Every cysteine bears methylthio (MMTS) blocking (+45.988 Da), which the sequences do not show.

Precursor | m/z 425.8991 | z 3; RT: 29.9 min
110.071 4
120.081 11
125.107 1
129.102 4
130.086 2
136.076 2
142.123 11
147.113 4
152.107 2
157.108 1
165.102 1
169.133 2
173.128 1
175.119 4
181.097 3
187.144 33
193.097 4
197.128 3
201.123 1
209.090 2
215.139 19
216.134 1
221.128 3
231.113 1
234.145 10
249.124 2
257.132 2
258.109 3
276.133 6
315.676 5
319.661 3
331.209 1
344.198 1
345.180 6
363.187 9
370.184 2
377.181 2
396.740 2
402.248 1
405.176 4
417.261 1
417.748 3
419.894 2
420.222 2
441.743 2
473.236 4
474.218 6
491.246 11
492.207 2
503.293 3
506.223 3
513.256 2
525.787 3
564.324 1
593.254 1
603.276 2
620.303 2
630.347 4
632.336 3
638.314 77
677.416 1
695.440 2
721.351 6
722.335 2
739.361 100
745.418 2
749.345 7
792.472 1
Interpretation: QPPAHLETAVGR (0.90)
Calculated monoisotopic mass: 1274.6731 Da
Error: +1.8 ppm
Backbone bonds with an ion: 8 of 11
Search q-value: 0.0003
Organism: Rattus norvegicus
Explained peaks:
| m/z | ion |
|---|---|
| 110.071 | imm. H |
| 157.108 | y1-H2O |
| 175.119 | y1 |
| 209.090 | b2-NH3 |
| 257.132 | b5-H2O++ |
| 331.209 | y3 |
| 377.181 | b4-NH3 |
| 402.248 | y4 |
| 419.894 | precursor-H2O+++ |
| 420.222 | precursor-NH3+++ |
| 441.743 | y8++ |
| 503.293 | y5 |
| 513.256 | b5-H2O |
| 525.787 | y10++ |
| 632.336 | y6 |
| 745.418 | y7 |

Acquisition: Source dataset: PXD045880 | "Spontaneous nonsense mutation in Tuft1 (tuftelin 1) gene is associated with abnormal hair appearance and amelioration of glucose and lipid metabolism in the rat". Source organism: Rattus norvegicus. Protease used: trypsin. Instrument = Orbitrap Exploris 480; fragmentation = HCD.